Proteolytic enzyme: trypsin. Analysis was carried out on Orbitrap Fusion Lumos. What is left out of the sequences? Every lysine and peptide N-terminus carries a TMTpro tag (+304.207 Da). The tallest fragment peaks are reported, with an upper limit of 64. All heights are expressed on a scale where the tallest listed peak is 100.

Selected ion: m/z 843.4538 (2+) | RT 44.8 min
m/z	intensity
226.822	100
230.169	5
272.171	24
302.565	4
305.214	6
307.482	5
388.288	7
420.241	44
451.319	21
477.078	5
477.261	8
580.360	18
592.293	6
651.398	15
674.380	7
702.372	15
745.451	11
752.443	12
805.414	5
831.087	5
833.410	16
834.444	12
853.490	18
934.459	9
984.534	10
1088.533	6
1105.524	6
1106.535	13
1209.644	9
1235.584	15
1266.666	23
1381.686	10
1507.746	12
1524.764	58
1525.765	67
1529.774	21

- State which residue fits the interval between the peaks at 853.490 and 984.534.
  Taking the difference yields 131.044, in agreement with methionine (M), residue mass 131.040.

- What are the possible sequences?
  DGPQMTTAEK (99%)

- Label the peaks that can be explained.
  305.214 = whole tag, 420.241 = b1, 451.319 = y1, 477.261 = b2, 580.360 = y2, 651.398 = y3, 674.380 = a4, 702.372 = b4, 752.443 = y4, 805.414 = a5, 833.410 = b5, 834.444 = precursor-H2O++, 853.490 = y5, 934.459 = b6, 984.534 = y6, 1088.533 = b8-H2O, 1106.535 = b8, 1209.644 = y8, 1235.584 = b9, 1266.666 = y9

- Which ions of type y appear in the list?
  y1, y2, y3, y4, y5, y6, y8 and y9.

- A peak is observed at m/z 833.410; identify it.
  The peak at m/z 833.410 is the ion b5, which here means the first 5 residues (DGPQM), charge 1+.

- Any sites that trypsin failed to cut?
  Missed cleavages: none.

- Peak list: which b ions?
  b1, b2, b4, b5, b6, b8 and b9.